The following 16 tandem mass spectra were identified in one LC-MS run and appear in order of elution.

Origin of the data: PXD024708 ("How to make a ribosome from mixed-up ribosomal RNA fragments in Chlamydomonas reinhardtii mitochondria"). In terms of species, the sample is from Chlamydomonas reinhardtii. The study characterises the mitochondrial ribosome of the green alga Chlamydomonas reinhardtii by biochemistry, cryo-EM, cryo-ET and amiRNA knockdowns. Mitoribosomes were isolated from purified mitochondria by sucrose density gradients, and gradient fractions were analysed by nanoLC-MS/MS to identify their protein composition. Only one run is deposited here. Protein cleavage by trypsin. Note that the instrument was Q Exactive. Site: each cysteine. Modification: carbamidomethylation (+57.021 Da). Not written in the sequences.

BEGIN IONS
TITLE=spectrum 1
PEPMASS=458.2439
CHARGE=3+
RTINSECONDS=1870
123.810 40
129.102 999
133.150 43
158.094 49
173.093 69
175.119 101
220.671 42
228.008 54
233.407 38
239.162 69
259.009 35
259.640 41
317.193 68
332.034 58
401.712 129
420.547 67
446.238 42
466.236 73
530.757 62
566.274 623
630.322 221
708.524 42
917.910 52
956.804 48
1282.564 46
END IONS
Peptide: LKAEEAREEAAR, 99%
PTMs: none | Calculated monoisotopic mass: 1371.7106 Da | Share of listed intensity explained: 46% | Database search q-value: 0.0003 | Source protein: Uncharacterized protein (CHLRE_08g361500v5, A0A2K3DGK2) | Residues whose order the peaks leave open: A6-E8
Labelled peaks:
175.119 y1+ +R
317.193 y3+ +AA
446.238 y4+ +E
401.712 y7++ +ARE
466.236 y8++ +E
530.757 y9++ +E
566.274 y10++ +A
630.322 y11++ +K
420.547 y11+++
158.094 y1-NH3+

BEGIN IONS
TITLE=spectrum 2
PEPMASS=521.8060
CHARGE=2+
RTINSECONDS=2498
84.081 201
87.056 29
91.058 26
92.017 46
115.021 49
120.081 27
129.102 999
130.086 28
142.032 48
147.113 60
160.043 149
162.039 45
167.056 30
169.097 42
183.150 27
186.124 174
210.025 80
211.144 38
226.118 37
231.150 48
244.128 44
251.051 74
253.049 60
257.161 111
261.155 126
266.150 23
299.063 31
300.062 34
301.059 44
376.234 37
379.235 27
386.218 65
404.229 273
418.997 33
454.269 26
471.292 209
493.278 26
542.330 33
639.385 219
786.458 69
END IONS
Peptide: AGKFPAPINK, 99%
PTMs: none | Calculated monoisotopic mass: 1041.5971 Da | Share of listed intensity explained: 70% | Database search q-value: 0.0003 | Residues whose order the peaks leave open: A1-K3, P7-I8
Labelled peaks:
147.113 y1+ +K
261.155 y2+ +N
471.292 y4+ +PI
542.330 y5+ +A
639.385 y6+ +P
786.458 y7+ +F
257.161 b3+ +AGK
404.229 b4+ +F
129.102 y1-H2O+
130.086 y1-NH3+
244.128 y2-NH3+
454.269 y4-NH3+
386.218 b4-H2O+
376.234 a4+
266.150 internal PAP
379.235 internal PAPI
493.278 internal PAPIN
84.081 imm K-NH3
87.056 imm N
120.081 imm F

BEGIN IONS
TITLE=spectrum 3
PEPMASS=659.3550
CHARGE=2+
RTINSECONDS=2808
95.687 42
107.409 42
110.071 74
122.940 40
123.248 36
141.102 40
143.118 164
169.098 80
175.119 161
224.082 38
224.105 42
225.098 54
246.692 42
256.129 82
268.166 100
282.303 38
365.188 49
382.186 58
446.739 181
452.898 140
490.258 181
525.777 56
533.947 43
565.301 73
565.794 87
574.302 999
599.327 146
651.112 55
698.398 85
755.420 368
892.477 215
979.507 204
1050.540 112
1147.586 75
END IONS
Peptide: GLPASHGVSLSHR, 99%
PTMs: none | Calculated monoisotopic mass: 1316.6949 Da | Share of listed intensity explained: 84% | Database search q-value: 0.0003 | Source protein: Large ribosomal subunit protein uL3m (CHLRE_01g022250v5, A0A2K3E681) | Residues whose order the peaks leave open: G1-L2, S9-H12
Labelled peaks:
175.119 y1+ +R
599.327 y5+
698.398 y6+ +V
755.420 y7+ +G
892.477 y8+ +H
446.739 y8++
979.507 y9+ +S
490.258 y9++
1050.540 y10+ +A
525.777 y10++
574.302 y11++ +P
268.166 b3+ +GLP
382.186 y3-NH3+
565.301 y11-H2O++
565.794 y11-NH3++
143.118 a2+
141.102 internal PA-CO
169.098 internal PA
225.098 internal SH
256.129 internal PAS
110.071 imm H

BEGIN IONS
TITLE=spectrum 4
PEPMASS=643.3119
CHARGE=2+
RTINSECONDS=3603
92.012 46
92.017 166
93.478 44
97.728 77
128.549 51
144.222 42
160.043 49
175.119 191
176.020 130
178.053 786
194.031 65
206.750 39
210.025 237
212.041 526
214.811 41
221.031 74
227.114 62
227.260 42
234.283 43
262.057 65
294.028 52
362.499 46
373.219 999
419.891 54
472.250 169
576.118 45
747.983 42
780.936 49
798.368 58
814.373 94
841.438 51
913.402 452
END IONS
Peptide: SRIDYYDPTR, 90%
PTMs: none | Calculated monoisotopic mass: 1284.6099 Da | Share of listed intensity explained: 40% | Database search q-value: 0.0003 | Source protein: Uncharacterized protein (CHLRE_06g303850v5, A0A2K3DR53) | Residues whose order the peaks leave open: S1-D4, Y5-D7, P8-T9
Labelled peaks:
175.119 y1+ +R
373.219 y3+ +PT
814.373 y6+ +YYD
472.250 b4+
913.402 b7+ +YYD
227.114 b2-NH3+

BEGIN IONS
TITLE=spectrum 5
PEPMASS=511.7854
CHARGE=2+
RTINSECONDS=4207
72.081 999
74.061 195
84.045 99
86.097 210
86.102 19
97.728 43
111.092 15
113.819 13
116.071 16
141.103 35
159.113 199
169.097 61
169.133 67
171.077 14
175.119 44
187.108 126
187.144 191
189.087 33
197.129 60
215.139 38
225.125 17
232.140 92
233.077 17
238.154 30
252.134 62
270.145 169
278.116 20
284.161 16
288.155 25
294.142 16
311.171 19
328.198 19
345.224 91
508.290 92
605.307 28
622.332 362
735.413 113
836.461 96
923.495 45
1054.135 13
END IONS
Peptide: VSTINYLGR, 99%
PTMs: none | Calculated monoisotopic mass: 1021.5556 Da | Share of listed intensity explained: 87% | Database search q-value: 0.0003 | Residues whose order the peaks leave open: none
Labelled peaks:
175.119 y1+ +R
232.140 y2+ +G
345.224 y3+ +L
508.290 y4+ +Y
622.332 y5+ +N
735.413 y6+ +I
836.461 y7+ +T
923.495 y8+ +S
187.108 b2+ +VS
288.155 b3+ +T
328.198 y3-NH3+
605.307 y5-NH3+
169.097 b2-H2O+
270.145 b3-H2O+
159.113 a2+
171.077 internal ST-H2O
187.144 internal TI-CO
189.087 internal ST
197.129 internal TI-H2O
215.139 internal TI
278.116 internal NY
72.081 imm V
74.061 imm T
86.097 imm L/I

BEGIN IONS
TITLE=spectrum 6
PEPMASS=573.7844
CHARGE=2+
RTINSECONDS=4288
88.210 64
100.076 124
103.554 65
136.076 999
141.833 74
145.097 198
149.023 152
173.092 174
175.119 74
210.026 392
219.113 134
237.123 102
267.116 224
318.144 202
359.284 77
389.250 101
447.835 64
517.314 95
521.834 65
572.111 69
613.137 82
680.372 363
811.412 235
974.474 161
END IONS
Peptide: ATYMYQTIR, 99%
PTMs: none | Calculated monoisotopic mass: 1145.5539 Da | Share of listed intensity explained: 61% | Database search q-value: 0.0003 | Source protein: Uncharacterized protein (CHLRE_03g145867v5, A0A2K3DVD3) | Residues whose order the peaks leave open: A1-T2, T7-I8
Labelled peaks:
175.119 y1+ +R
389.250 y3+ +TI
517.314 y4+ +Q
680.372 y5+ +Y
811.412 y6+ +M
974.474 y7+ +Y
173.092 b2+ +AT
318.144 b3-H2O+
145.097 a2+
136.076 imm Y

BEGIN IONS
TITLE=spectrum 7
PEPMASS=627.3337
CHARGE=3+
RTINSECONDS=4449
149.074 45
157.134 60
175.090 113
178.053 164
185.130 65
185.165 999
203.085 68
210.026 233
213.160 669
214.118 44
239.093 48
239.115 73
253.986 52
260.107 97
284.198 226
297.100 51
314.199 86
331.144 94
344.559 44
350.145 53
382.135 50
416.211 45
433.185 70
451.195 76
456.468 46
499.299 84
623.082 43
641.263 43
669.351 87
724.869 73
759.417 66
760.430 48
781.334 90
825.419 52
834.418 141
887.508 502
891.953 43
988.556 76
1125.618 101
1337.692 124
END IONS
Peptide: VLAMQPDHTPYPLNRK, 90%
PTMs: none | Calculated monoisotopic mass: 1878.9774 Da | Share of listed intensity explained: 75% | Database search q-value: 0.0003 | Source protein: Uncharacterized protein (CHLRE_10g428350v5, A0A2K3D9N2) | Residues whose order the peaks leave open: V1-L2, M4-Q5, P6-D7, P10-Y11, P12-K16
Labelled peaks:
314.199 y5++
887.508 y7+ +PY
988.556 y8+ +T
1125.618 y9+ +H
1337.692 y11+ +PD
669.351 y11++
834.418 y14++ +AMQ
213.160 b2+ +VL
284.198 b3+ +A
724.869 y12-NH3++
825.419 y14-H2O++
185.165 a2+
157.134 internal LA-CO
175.090 internal AM-CO
185.130 internal LA
203.085 internal AM
239.115 internal HT
260.107 internal MQ
331.144 internal AMQ
350.145 internal PDH
451.195 internal PDHT

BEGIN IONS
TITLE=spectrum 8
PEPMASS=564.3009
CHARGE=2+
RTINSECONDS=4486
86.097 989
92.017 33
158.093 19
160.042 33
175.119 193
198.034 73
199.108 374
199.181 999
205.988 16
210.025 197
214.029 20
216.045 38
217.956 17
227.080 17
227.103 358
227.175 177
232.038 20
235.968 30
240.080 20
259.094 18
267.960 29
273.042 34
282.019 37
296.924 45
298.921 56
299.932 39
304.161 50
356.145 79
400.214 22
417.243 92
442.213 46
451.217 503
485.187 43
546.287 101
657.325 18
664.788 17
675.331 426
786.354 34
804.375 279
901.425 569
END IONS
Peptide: LIPEEELER, 99%
PTMs: none | Calculated monoisotopic mass: 1126.5870 Da | Share of listed intensity explained: 87% | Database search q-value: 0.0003 | Source protein: Malic enzyme (CHLRE_06g268750v5, A0A2K3DN65) | Residues whose order the peaks leave open: none
Labelled peaks:
175.119 y1+ +R
304.161 y2+ +E
417.243 y3+ +L
546.287 y4+ +E
675.331 y5+ +E
804.375 y6+ +E
901.425 y7+ +P
451.217 y7++
227.175 b2+ +LI
158.093 y1-NH3+
400.214 y3-NH3+
657.325 y5-H2O+
786.354 y6-H2O+
442.213 y7-H2O++
199.181 a2+
199.108 internal PE-CO
227.103 internal PE
259.094 internal EE
356.145 internal PEE
485.187 internal PEEE
86.097 imm L/I

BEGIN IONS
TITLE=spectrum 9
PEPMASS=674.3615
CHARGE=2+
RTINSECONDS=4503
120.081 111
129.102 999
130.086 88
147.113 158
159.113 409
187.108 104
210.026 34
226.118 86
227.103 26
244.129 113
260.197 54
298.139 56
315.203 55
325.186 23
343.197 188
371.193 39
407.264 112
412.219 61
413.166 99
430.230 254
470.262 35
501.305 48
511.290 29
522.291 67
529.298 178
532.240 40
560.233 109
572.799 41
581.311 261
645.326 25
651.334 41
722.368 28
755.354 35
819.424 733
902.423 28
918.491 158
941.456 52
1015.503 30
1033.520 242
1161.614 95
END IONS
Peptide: SVKDVPAEDFIK, 99%
PTMs: none | Calculated monoisotopic mass: 1346.7082 Da | Share of listed intensity explained: 93% | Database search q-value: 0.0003 | Source protein: Small ribosomal subunit protein eS19 (CHLRE_02g106600v5, A8I403) | Residues whose order the peaks leave open: S1-V2
Labelled peaks:
147.113 y1+ +K
260.197 y2+ +I
407.264 y3+ +F
522.291 y4+ +D
651.334 y5+ +E
722.368 y6+ +A
819.424 y7+ +P
918.491 y8+ +V
1033.520 y9+ +D
1161.614 y10+ +K
581.311 y10++
187.108 b2+ +SV
315.203 b3+ +K
430.230 b4+ +D
529.298 b5+ +V
941.456 b9+
129.102 y1-H2O+
130.086 y1-NH3+
1015.503 y9-H2O+
572.799 y10-NH3++
412.219 b4-H2O+
511.290 b5-H2O+
159.113 a2+
501.305 a5+
244.129 internal KD
298.139 internal PAE
343.197 internal VKD
413.166 internal PAED
560.233 internal PAEDF
120.081 imm F

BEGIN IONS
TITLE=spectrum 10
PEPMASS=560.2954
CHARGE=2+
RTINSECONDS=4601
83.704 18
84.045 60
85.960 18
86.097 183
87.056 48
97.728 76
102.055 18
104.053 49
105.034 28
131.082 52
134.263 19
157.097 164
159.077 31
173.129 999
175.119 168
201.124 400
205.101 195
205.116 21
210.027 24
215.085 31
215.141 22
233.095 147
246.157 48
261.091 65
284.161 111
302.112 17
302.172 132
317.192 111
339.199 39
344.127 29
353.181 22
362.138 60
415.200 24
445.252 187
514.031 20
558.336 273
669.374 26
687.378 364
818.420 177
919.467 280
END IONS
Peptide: SLTMELQAAR, 99%
PTMs: none | Calculated monoisotopic mass: 1118.5754 Da | Share of listed intensity explained: 87% | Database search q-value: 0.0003 | Source protein: Malic enzyme (CHLRE_06g268750v5, A0A2K3DN65) | Residues whose order the peaks leave open: S1-L2
Labelled peaks:
175.119 y1+ +R
246.157 y2+ +A
317.192 y3+ +A
445.252 y4+ +Q
558.336 y5+ +L
687.378 y6+ +E
818.420 y7+ +M
919.467 y8+ +T
201.124 b2+ +SL
302.172 b3+ +T
669.374 y6-H2O+
284.161 b3-H2O+
415.200 b4-H2O+
173.129 a2+
205.101 internal TM-CO
215.085 internal TM-H2O
215.141 internal LT
233.095 internal TM
261.091 internal ME
344.127 internal TME-H2O
362.138 internal TME
84.045 imm E-H2O
86.097 imm L/I
102.055 imm E
104.053 imm M

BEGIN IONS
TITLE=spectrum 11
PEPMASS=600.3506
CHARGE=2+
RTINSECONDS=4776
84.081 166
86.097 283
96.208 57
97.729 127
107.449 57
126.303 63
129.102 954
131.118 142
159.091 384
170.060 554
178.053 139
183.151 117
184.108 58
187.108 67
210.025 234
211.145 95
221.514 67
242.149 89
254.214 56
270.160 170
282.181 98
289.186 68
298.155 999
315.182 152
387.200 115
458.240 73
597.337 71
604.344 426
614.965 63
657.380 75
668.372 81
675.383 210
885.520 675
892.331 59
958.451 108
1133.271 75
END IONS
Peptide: WKPLAPAFAAK, 90%
PTMs: none | Calculated monoisotopic mass: 1198.6863 Da | Share of listed intensity explained: 68% | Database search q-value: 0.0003 | Source protein: Uncharacterized protein (CHLRE_07g345850v5, A0A2K3DKX8) | Residues whose order the peaks leave open: W1-K2, P3-L4, P6-F8, A9-K11
Labelled peaks:
289.186 y3+ +AAK
604.344 y6+ +PAF
675.383 y7+ +A
885.520 y9+ +PL
315.182 b2+ +WK
129.102 y1-H2O+
298.155 b2-NH3+
183.151 internal PL-CO
211.145 internal PL
282.181 internal PLA
387.200 internal APAF
458.240 internal PAFAA
597.337 internal PLAPAF
84.081 imm K-NH3
86.097 imm L/I
159.091 imm W

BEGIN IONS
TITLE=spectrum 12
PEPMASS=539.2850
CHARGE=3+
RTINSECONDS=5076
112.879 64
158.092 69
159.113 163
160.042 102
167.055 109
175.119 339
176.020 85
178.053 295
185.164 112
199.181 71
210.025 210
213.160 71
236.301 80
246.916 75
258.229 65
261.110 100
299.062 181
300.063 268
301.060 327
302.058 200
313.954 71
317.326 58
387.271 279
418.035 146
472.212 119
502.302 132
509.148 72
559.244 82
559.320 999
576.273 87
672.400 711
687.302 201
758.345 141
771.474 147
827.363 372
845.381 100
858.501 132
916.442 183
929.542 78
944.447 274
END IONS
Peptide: ARDESQASVIGDIVR, 99%
PTMs: none | Calculated monoisotopic mass: 1614.8325 Da | Share of listed intensity explained: 62% | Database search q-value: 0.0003 | Source protein: Mitochondrial ribosomal protein S17 (CHLRE_07g337800v5, A0A2K3DKB4) | Residues whose order the peaks leave open: A1-E4, I13-V14
Labelled peaks:
175.119 y1+ +R
387.271 y3+ +IV
502.302 y4+ +D
559.320 y5+ +G
672.400 y6+ +I
771.474 y7+ +V
858.501 y8+ +S
929.542 y9+ +A
472.212 b4+
559.244 b5+ +S
687.302 b6+ +Q
758.345 b7+ +A
845.381 b8+ +S
944.447 b9+ +V
158.092 y1-NH3+
827.363 b8-H2O+
916.442 a9+
185.164 internal VI-CO
213.160 internal VI

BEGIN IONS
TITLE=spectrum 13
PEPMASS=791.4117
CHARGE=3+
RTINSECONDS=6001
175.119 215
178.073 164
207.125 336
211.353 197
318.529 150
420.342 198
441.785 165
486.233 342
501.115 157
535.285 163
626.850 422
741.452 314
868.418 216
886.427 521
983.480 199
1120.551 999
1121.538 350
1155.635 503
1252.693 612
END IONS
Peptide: RVDDEALSPHPPTTDVGPLTVR, 90%
PTMs: none | Calculated monoisotopic mass: 2371.2132 Da | Share of listed intensity explained: 65% | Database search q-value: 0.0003 | Source protein: Large ribosomal subunit protein uL4m (CHLRE_12g520400v5, A0A2K3D422) | Residues whose order the peaks leave open: R1-D4, E5-S8, P12-V21
Labelled peaks:
175.119 y1+ +R
1155.635 y11+
1252.693 y12+ +P
626.850 y12++
486.233 b4+
886.427 b8+
983.480 b9+ +P
1120.551 b10+ +H
868.418 b8-H2O+

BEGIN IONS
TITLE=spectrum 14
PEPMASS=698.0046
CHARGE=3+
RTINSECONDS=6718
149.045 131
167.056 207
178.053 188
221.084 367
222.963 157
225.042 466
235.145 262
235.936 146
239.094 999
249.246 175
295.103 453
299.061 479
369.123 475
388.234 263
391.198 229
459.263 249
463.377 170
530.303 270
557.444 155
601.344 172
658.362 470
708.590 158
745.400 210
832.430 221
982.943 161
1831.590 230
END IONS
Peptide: YVQYVDSLYESSGAAAAAAR, 90%
PTMs: none | Calculated monoisotopic mass: 2090.9909 Da | Share of listed intensity explained: 31% | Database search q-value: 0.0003 | Source protein: Small ribosomal subunit protein uS10 domain-containing protein (CHLRE_24g755297v5, A0A2K3CN25) | Residues whose order the peaks leave open: Y1-Q3, Y4-E10, A17-R20
Labelled peaks:
388.234 y4+
459.263 y5+ +A
530.303 y6+ +A
601.344 y7+ +A
658.362 y8+ +G
745.400 y9+ +S
832.430 y10+ +S
391.198 b3+ +YVQ
235.145 a2+

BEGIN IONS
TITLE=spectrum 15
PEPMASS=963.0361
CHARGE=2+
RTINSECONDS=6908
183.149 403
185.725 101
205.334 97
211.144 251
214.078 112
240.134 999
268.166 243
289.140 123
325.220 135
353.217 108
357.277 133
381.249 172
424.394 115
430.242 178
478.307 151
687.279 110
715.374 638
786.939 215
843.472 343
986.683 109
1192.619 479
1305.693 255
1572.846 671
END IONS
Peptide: AAPLPGLIYWKPSTPGTR, 90%
PTMs: none | Calculated monoisotopic mass: 1924.0571 Da | Share of listed intensity explained: 81% | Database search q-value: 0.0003 | Source protein: Uncharacterized protein (CHLRE_07g348850v5, A0A2K3DL58) | Residues whose order the peaks leave open: A1-P3, P5-L7, Y9-W10, P12-T14, P15-R18
Labelled peaks:
430.242 y4+
715.374 y7+ +PST
843.472 y8+ +K
1192.619 y10+ +YW
1305.693 y11+ +I
1572.846 y14+ +PGL
786.939 y14++
240.134 b3+ +AAP
353.217 b4+ +L
183.149 internal PL-CO
211.144 internal PL
268.166 internal LPG
381.249 internal LPGL

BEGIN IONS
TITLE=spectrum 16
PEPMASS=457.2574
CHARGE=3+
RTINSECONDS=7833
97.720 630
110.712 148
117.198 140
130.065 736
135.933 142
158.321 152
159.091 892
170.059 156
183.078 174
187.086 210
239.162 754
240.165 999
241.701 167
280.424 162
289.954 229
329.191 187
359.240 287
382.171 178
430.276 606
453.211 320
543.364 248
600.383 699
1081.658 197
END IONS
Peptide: EAAQALWGLAALR, 90%
PTMs: none | Calculated monoisotopic mass: 1368.7514 Da | Share of listed intensity explained: 40% | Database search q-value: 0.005 | Source protein: Uncharacterized protein (CHLRE_09g415550v5, A8J4Z4) | Residues whose order the peaks leave open: E1-W7, A11-R13
Labelled peaks:
359.240 y3+ +ALR
430.276 y4+ +A
543.364 y5+ +L
600.383 y6+ +G
183.078 b2-H2O+
382.171 b4-H2O+
453.211 b5-H2O+
159.091 imm W